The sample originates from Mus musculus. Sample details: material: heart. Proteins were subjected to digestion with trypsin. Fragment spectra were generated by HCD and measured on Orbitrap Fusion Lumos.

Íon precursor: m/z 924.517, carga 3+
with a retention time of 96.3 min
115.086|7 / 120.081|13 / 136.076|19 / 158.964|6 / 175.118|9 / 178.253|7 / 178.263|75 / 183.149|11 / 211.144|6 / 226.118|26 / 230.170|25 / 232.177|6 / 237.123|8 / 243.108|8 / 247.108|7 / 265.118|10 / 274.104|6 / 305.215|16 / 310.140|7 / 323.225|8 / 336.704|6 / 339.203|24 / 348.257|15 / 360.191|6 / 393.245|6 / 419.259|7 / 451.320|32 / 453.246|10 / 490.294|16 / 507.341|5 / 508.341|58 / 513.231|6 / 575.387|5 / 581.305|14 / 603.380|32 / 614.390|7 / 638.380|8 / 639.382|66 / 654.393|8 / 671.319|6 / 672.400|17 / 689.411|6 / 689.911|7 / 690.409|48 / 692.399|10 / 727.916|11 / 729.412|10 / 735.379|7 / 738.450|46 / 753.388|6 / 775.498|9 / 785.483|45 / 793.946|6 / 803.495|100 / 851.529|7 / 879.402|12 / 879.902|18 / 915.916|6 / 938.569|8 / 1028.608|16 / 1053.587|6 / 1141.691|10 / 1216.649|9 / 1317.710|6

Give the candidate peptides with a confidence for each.
[+304.2071]-NAISLPQLNQATYDSLVMGK[+304.2071]
Estimated confidence: 99%

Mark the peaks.
136.076: Imm-Y, 183.149: int(LP-CO), 211.144: int(LP), 226.118: int(PQ), 237.123: int(TY-CO), 243.108: int(NQ), 247.108: int(TY-H2O), 265.118: int(TY), 305.215: cleaved tag, 339.203: int(LPQ), 419.259: b1, 451.320: y1, 453.246: int(PQLN), 490.294: b2, 508.341: y2, 575.387: a3, 581.305: int(PQLNQ), 603.380: b3, 639.382: y3, 672.400: b4-H2O, 690.409: b4, 738.450: y4, 775.498: a5, 785.483: b5-H2O, 803.495: b5, 851.529: y5, 938.569: y6, 1028.608: b7, 1053.587: y7, 1141.691: b8, 1216.649: y8, 1317.710: y9

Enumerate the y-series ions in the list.
y1, y2, y3, y4, y5, y6, y7, y8 and y9.

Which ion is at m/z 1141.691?
The ion observed at m/z 1141.691 is b8. It represents the first 8 residues (NAISLPQL), charge 1+.